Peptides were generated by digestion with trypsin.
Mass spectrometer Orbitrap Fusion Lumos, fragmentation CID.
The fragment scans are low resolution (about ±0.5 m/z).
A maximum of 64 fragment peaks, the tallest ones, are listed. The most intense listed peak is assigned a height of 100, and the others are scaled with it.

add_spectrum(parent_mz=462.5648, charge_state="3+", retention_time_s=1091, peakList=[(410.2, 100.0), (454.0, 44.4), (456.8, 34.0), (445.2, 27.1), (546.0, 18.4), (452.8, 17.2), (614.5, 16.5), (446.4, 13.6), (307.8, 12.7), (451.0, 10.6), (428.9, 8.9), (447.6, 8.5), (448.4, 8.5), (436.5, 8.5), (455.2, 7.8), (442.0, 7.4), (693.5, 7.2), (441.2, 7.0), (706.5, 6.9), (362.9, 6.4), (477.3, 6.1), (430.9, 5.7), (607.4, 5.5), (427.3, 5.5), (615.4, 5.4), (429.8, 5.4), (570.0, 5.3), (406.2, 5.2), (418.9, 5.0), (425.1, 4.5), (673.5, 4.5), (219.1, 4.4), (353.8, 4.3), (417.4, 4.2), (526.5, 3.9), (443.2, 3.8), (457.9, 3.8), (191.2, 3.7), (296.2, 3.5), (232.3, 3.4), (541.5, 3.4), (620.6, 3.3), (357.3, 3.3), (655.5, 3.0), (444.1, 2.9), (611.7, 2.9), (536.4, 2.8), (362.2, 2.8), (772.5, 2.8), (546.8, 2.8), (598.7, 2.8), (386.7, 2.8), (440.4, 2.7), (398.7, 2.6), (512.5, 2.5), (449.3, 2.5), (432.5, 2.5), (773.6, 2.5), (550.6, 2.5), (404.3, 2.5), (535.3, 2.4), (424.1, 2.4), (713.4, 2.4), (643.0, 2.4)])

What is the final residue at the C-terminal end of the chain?
Lysine, i.e. K.

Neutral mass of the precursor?
Evaluating 3 × (m/z − 1.00728) gives 1384.673 Da.

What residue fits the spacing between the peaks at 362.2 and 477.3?
It works out to 115.1, which fits aspartate (D) (residue mass 115.0).

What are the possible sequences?
TGHYTLVHDNTK
Confidence: 99%

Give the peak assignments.
296.2 b3 | 307.8 y5 2+ | 362.2 y3 | 410.2 y10 3+ | 428.9 y11 3+ | 456.8 prec-H2O 3+ | 477.3 y4 | 546.0 y9 2+ | 614.5 y10 2+ or y5 | 713.4 y6 | 772.5 b7

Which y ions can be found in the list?
y3, y4, y5, y6, y9, y10 and y11.

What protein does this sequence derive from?
Prolyl 3-hydroxylase OGFOD1 (Ogfod1, Q3U0K8), residues 447 to 458.

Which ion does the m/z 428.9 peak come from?
Peak at m/z 428.9, assigned y11 3+: the last 11 residues (GHYTLVHDNTK), charge 3+.

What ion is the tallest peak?
m/z 410.2 corresponds to y10 3+, i.e. the last 10 residues (HYTLVHDNTK), charge 3+.